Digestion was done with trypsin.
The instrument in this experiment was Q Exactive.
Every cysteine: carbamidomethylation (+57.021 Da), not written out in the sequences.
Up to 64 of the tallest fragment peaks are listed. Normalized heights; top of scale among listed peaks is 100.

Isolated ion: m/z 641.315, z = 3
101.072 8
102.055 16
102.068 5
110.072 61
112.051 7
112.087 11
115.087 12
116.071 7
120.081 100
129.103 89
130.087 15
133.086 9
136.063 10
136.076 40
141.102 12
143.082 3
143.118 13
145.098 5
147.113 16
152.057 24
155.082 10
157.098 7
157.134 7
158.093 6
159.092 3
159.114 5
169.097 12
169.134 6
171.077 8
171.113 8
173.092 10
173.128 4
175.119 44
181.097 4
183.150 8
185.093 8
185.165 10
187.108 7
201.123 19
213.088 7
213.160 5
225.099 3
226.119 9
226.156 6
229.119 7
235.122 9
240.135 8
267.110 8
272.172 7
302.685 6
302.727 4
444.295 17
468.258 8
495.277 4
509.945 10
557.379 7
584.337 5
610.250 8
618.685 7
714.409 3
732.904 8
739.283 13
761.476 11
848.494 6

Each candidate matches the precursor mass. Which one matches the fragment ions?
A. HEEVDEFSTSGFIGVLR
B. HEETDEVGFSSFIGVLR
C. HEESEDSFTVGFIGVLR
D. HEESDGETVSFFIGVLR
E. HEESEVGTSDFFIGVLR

Best fit: A

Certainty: 0.99
Peak identities:
- y1 +R, 175.119
- y4 +GVL, 444.295
- y5 +I, 557.379
- y7 +GF, 761.476
- y8 +S, 848.494
- b2 +HE, 267.110
- b5 +EVD, 610.250
- b6 +E, 739.283
- y1-17, 158.093
- imm. E, 102.055
- imm. H, 110.072
- imm. R-17, 112.087
- imm. F, 120.081